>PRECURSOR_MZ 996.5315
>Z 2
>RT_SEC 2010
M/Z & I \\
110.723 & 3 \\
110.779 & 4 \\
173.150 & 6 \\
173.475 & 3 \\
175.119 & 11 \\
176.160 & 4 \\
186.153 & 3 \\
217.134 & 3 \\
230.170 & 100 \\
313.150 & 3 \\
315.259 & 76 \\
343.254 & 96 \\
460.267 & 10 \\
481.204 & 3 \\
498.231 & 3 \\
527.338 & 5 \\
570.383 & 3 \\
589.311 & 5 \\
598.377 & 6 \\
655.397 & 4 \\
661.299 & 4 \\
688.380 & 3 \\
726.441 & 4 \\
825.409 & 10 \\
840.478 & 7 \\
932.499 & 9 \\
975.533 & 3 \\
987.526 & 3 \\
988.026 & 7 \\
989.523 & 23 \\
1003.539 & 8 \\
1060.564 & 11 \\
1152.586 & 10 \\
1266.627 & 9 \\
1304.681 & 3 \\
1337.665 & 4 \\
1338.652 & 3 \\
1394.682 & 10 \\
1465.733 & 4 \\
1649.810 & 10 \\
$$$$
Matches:
1. [+229.1629]-IPSAGANYGPFVEWVR [99%]
Modifications: a TMT 6/10/11-plex tag on the N-terminus; Molecular formula: C91[13C]4H139N22[15N]O24; Calculated monoisotopic mass: 1991.0468 Da; Precursor error: +0.8 ppm; Backbone bonds with an ion: 12 of 15; Species: Chlamydomonas reinhardtii
Assigned peaks:
175.119 → y1
230.170 → intact tag
313.150 → int. PSAG
315.259 → a1
343.254 → b1
460.267 → y3
498.231 → int. PSAGAN
527.338 → b3
570.383 → a4
589.311 → y4
598.377 → b4
655.397 → b5
688.380 → y5
726.441 → b6
825.409 → y15²⁺
840.478 → b7
932.499 → y7
987.526 → p-H2O²⁺
988.026 → p-NH3²⁺
989.523 → y8
1003.539 → b8
1060.564 → b9
1152.586 → y9
1266.627 → y10
1304.681 → b11
1337.665 → y11
1394.682 → y12
1465.733 → y13
1649.810 → y15

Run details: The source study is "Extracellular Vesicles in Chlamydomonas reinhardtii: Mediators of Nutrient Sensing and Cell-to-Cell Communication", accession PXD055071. The sample was taken from Chlamydomonas reinhardtii. Sample details: material: extracellular vesicles from culture medium. Peptides were generated by digestion with trypsin. For these measurements the instrument was Orbitrap Fusion and fragmentation was done by HCD.